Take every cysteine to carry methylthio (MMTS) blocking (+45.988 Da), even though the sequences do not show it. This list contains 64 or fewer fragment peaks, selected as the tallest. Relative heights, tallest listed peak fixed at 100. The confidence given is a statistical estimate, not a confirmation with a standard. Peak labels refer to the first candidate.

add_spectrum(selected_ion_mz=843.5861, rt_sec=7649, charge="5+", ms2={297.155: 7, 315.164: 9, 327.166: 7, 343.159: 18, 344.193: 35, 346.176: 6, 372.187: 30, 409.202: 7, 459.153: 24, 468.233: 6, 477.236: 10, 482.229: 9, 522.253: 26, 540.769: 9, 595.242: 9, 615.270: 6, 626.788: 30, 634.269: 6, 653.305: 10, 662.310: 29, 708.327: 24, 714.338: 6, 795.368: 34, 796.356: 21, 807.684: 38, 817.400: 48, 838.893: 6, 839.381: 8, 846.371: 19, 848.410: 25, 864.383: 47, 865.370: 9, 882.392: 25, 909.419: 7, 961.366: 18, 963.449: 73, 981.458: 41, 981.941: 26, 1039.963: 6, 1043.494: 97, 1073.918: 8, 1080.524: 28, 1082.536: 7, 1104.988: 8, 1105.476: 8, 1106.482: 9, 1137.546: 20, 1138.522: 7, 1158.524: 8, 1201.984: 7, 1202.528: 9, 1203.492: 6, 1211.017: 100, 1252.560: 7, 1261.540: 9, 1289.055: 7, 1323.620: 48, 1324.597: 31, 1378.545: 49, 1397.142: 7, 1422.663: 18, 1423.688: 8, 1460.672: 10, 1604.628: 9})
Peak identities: y_7 at 817.400 | y_7++ at 409.202 | y_9 at 1043.494 | y_9++ at 522.253 | y_10 at 1158.524 | y_13 at 1460.672 | y_15++ at 838.893 | y_18++ at 981.941 | y_20++ at 1104.988 | y_22++ at 1211.017 | y_22+++ at 807.684 | y_24++ at 1289.055 | b_3 at 343.159 | b_5 at 595.242 | b_6 at 708.327 | b_7 at 795.368 | b_8 at 882.392 | b_9 at 981.458 | b_10 at 1080.524 | b_10++ at 540.769 | b_11 at 1137.546 | b_12 at 1252.560 | b_12++ at 626.788 | b_13 at 1323.620 | b_13++ at 662.310 | b_14 at 1422.663 | b_8-H2O at 864.383 | b_8-NH3 at 865.370 | b_9-H2O at 963.449 | b_9-H2O++ at 482.229 | b_13-H2O++ at 653.305 | b_17-NH3++ at 839.381 | a_3 at 315.164 | int(VSQG) at 372.187 | int(PDMD) at 459.153
Top candidate: NDIHDLSSVVGDAVSQGVPDMDGQTTDSSKDPEPNSEDKK (near certain, 99%)
Modifications: none | Monoisotopic mass: 4212.8877 Da | Share of listed intensity explained: 72% | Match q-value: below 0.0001 | Source protein: Uncharacterized endoplasmic reticulum membrane protein YJR015W (YJR015W, P47090) | Protein's organism: Saccharomyces cerevisiae | Order taken from the database: N1-I3, H4-D5, S15-Q16, G17-V18, P19-D20, M21-D22, G23-T25, T26-D27, S28-K30, P32-E33, P34-K40

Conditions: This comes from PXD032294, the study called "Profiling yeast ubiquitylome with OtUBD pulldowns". Sample organism: Saccharomyces cerevisiae. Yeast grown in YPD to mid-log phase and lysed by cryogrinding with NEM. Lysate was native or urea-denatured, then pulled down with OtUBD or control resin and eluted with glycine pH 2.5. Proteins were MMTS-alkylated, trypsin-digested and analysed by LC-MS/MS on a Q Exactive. The sample: material: whole cell lysate, affinity pulldown eluate; medium: YPD; time: mid-exponential phase. Enzymatic digestion was performed using trypsin. The instrument was Q Exactive.